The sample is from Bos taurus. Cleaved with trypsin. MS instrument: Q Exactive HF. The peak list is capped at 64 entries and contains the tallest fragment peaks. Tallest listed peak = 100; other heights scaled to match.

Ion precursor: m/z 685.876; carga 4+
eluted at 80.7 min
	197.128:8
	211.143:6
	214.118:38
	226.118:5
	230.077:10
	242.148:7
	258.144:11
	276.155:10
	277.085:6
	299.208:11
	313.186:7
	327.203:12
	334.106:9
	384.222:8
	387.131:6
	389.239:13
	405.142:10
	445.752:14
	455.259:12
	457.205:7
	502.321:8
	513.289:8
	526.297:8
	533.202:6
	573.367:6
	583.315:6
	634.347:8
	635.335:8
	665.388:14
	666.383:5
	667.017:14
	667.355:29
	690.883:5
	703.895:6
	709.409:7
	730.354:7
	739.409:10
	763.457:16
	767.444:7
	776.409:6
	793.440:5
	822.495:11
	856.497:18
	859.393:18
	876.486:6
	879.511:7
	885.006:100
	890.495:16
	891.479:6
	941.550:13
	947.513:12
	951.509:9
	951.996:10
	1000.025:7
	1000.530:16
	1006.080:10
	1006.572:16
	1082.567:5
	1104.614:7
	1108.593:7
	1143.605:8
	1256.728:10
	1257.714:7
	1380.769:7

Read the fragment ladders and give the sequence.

Precursor: m/z 685.876; charge: 4+; neutral mass: 2739.475 Da.

y series from the C-terminal end, starting value H2O + H+ (19.018):
y2 276.155: +257.137 = a gap that fits E + K, or R + T (order open)
y3 389.239: +113.084 = L/I
y4 502.321: +113.082 = L/I
y5 665.388: +163.067 = Y
y6 793.440: +128.052 = Q
y7 890.495: +97.055 = P
y8 947.513: +57.018 = G
y? 1256.728: +309.215 = a gap of unknown composition
Beyond the last y ion, up to the whole peptide (MH+): 1483.75 = a gap of unknown composition

For the b series, read from the N-terminus and start from a proton (1.007):
b? 214.118: +213.111 = a gap that fits G + R, or N + V (order open)
b? 327.203: +113.085 = L/I
b? 455.259: +128.056 = Q
b? 526.297: +71.038 = A
b? 583.315: +57.018 = G
b? 730.354: +147.039 = M(+15.99)
b? 859.393: +129.039 = E

Joining the ladders at b 859.393 and y 1256.728: 625.37 = a gap of unknown composition

The steps fix (213.111 Da)LQAGM[Oxidation]E(625.37 Da)(309.215 Da)GPQYLL(257.137 Da), where a mass stands for residues that they leave open. Read L as L or I.

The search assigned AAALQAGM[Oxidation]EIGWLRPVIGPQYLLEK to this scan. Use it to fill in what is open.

213.111 Da is AAA, whose residues add up to 213.111.
625.37 Da is IGWLR, whose residues add up to 625.370.
309.215 Da is PVI, whose residues add up to 309.205.
257.137 Da is EK, whose residues add up to 257.138.
Its calculated mass is 2739.478 Da, and the precursor gives 2739.475.

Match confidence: very high, 99%
Fragment matches: internal-PV at 197.128 | b3 at 214.118 | internal-PQ at 226.118 | internal-LQ at 242.148 | y2-H2O at 258.144 | y2 at 276.155 | internal-M[Oxidation]E at 277.085 | a4 at 299.208 | internal-ALQ at 313.186 | b4 at 327.203 | internal-GM[Oxidation]E at 334.106 | internal-AALQ at 384.222 | y3 at 389.239 | internal-AGM[Oxidation]E at 405.142 | y7++ at 445.752 | b5 at 455.259 | y4 at 502.321 | internal-GWLR at 513.289 | b6 at 526.297 | b7 at 583.315 | y5 at 665.388 | b8 at 730.354 | y13++ at 763.457 | y6-NH3 at 776.409 | y6 at 793.440 | y14++ at 856.497 | b9 at 859.393 | y15-NH3++ at 876.486 | y15++ at 885.006 | y7 at 890.495 | y16++ at 941.550 | y8 at 947.513 | y17++ at 1006.080 | y20++ at 1143.605 | y11 at 1256.728